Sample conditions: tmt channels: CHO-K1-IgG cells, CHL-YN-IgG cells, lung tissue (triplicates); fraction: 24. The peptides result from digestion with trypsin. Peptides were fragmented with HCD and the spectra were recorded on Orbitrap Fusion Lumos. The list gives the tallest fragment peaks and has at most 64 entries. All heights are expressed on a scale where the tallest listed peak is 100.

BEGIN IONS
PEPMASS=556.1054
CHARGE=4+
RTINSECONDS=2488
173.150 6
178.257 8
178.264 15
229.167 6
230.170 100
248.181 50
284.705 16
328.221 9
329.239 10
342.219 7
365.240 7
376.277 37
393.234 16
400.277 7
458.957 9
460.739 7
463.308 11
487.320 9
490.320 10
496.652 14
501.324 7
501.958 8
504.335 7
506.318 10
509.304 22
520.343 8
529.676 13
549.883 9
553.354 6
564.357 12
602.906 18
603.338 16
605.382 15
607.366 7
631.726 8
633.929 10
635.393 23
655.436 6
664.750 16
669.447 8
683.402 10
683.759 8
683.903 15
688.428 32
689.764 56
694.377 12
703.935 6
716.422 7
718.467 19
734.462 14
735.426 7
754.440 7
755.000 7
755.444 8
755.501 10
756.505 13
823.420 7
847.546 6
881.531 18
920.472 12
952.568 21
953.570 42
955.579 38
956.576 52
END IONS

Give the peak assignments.
376.277 (y1 +K(tmt)); 463.308 (y2 +S); 564.357 (y3 +T); 635.393 (y4 +A); 734.462 (y5 +V); 847.546 (y6 +L); 602.906 (y7++ +K(tmt)); 703.935 (y9++ +SD); 631.726 (y11+++ +K(tmt)E); 329.239 (b1 +(tmt)-V); 509.304 (b5++); 458.957 (b6+++ +K(tmt)); 496.652 (b7+++ +L); 529.676 (b8+++ +V); 553.354 (b9+++ +A); 230.170 (whole tag)

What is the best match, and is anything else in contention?
(tmt)-VK(tmt)ESDK(tmt)LVATSK(tmt), probability 99%

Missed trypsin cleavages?
2 skipped, after K2 and K6.

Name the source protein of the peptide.
Sorting nexin-9 (H671_2g5527, A0A061IJ46), residues 531 to 542 (shared; other genes: 2).